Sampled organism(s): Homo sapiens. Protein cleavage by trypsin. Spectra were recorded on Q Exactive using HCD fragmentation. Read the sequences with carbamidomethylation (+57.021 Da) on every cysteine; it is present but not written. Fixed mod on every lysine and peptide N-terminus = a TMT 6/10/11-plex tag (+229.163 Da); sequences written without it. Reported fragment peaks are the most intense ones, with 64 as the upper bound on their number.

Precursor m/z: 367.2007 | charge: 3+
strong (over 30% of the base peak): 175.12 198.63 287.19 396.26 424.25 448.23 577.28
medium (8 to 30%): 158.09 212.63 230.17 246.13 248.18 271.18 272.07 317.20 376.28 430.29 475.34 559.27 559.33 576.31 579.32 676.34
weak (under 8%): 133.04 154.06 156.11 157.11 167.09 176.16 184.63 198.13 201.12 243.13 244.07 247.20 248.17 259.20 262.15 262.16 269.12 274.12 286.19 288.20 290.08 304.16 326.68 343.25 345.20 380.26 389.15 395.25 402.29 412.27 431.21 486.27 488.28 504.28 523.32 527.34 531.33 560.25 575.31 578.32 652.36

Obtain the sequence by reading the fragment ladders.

The precursor at m/z 367.2007 with charge 3+ has a neutral mass of 1098.580 Da.

Start at 19.018 (water plus a proton) and follow the y series from the C-terminus:
y1 175.12: +156.10 = R
y2 288.20: +113.08 = L/I
y3 448.23: +160.03 = C(+57.02)
y4 577.28: +129.05 = E
y5 676.34: +99.06 = V
Step from the last y ion to MH+: 423.25 = a gap (could be G + H, after taking off the terminal +229.16, in either order)

Starting from a proton (1.007), the b series reads from the N-terminus:
b1 287.19: +286.18 = G with the terminal +229.16
b2 424.25: +137.06 = H
b3 523.32: +99.07 = V
b4 652.36: +129.04 = E
MH+ minus water minus the last b ion: 429.22 = a gap that this step does not resolve

Answer: the peptide is GHVECLR, with calculated mass 1098.581 Da. The masses do not tell L from I, so that choice is not read from the ladders.

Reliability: high
Matched peaks: 175.12 [y1], 288.20 [y2], 448.23 [y3], 577.28 [y4], 676.34 [y5], 287.19 [b1], 424.25 [b2], 212.63 [b2²⁺], 523.32 [b3], 262.16 [b3²⁺], 652.36 [b4], 326.68 [b4²⁺], 157.11 [y1-H2O], 158.09 [y1-NH3], 271.18 [y2-NH3], 431.21 [y3-NH3], 559.27 [y4-H2O], 560.25 [y4-NH3], 259.20 [a1], 396.26 [a2], 246.13 [int(CL-CO)], 272.07 [int(EC-H2O)], 274.12 [int(CL)], 290.08 [int(EC)], 389.15 [int(VEC)], 133.04 [immonium C(cam)], 230.17 [cleaved tag]